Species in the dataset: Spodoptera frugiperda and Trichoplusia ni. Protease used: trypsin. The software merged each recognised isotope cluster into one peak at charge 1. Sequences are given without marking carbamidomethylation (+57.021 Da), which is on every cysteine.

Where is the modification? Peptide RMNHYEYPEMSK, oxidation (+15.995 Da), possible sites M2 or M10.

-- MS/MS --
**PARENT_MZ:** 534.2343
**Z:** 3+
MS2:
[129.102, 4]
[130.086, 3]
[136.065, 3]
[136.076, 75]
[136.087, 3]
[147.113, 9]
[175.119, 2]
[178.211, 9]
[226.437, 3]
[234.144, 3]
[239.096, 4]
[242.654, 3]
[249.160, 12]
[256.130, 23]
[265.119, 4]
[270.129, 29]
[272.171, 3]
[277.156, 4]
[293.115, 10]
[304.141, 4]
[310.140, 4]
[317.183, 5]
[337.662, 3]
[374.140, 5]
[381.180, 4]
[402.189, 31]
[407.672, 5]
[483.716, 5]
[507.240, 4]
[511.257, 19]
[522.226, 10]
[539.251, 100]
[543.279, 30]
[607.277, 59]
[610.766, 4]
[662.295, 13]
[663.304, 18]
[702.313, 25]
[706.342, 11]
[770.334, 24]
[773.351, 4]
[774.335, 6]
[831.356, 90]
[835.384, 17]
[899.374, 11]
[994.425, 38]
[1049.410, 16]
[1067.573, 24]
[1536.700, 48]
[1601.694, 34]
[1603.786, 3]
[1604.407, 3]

b4 at 539.251, y5 at 607.277 and b6 at 831.356: consistent with M10, not with M2. RMNHYEYPEM[Oxidation]SK, modified at M10.

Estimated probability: 99%
Annotated peaks:
- b4, 539.251
- b6, 831.356
- immonium Y, 136.076
- y5, 607.277
- b7, 994.425
- b3, 402.189
- y5-CH4SO, 543.279
- b4²⁺, 270.129
- b5, 702.313
- y6, 770.334
- a4, 511.257
- y7-CH4SO, 835.384
- y6-CH4SO, 706.342
- y7, 899.374
- b4-NH3, 522.226
- int(YE), 293.115
- y1, 147.113
- int(PEM[Oxidation]), 374.140
- b6-NH3²⁺, 407.672
- y3-CH4SO, 317.183
- y5²⁺, 304.141
- y3, 381.180
- b9²⁺, 610.766
- int(YE-CO), 265.119
- y1-H2O, 129.102
- y1-NH3, 130.086
- b2-NH3²⁺, 136.065
- y2, 234.144